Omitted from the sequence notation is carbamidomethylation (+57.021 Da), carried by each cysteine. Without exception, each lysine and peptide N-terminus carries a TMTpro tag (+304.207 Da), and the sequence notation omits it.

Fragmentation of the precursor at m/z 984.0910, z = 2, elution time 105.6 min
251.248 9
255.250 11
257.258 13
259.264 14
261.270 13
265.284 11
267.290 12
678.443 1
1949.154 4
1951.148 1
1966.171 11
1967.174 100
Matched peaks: 678.443 -> y3 +VQK, 1967.174 -> precursor
Proposed sequence: LSQALGNTTVVQK (weak)

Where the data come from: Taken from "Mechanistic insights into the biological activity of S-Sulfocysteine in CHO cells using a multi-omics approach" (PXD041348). Species of origin: Cricetulus griseus. Conditions of this sample: run type: fraction series; strain: CHO-K1 GS; material: cells; extract: tryptic peptides, high pH reversed-phase fraction; fraction: fraction 4. The digesting enzyme was trypsin. Instrument of acquisition: timsTOF Pro.